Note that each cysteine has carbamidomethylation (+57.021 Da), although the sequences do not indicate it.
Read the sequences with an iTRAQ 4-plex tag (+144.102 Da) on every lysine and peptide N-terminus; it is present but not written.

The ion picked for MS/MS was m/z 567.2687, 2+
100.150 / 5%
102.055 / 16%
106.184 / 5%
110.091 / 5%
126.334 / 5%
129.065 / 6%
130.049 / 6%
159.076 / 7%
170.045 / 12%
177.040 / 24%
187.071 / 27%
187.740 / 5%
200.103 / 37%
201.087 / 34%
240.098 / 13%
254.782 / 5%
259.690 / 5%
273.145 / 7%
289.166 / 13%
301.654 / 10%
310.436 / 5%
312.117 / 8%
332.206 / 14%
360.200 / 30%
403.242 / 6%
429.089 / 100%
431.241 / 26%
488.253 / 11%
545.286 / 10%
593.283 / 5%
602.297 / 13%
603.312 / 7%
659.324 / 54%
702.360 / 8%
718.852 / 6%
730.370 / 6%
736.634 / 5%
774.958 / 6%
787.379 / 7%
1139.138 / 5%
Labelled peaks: [(659.32, "b(8)+"), (200.10, "y(2)-H2O+"), (201.09, "y(2)-NH3+"), (360.20, "b(3)+"), (431.24, "b(4)+"), (102.06, "imm(E)"), (332.21, "a(3)+"), (602.30, "b(7)+"), (289.17, "b(2)+"), (488.25, "b(5)+"), (545.29, "b(6)+"), (787.38, "b(10)+"), (730.37, "b(9)+"), (403.24, "a(4)+")]
ID: GSAAGGGGAGEQA
Assignment confidence: firm, 99%
Mods: only the fixed ones; Molecular formula: C41[13C]3H72N15[15N]O19; Calculated monoisotopic mass: 1132.5231 Da; Precursor error: -0.2 ppm; Backbone bonds with an ion: 9 of 12; From protein: Actin-related protein 5 (ACTR5, Q9H9F9); Precursor neutral mass: 1132.523 Da

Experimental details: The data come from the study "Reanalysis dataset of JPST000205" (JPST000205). In terms of species, the sample is from Homo sapiens. The sample: strain: HCT116; material: cells; health: colorectal cancer; itraq mix: metastatic clone (116, 117) vs non-metastatic parent clone (114, 115). The proteins underwent trypsin digestion. These spectra were measured on LTQ Orbitrap Velos.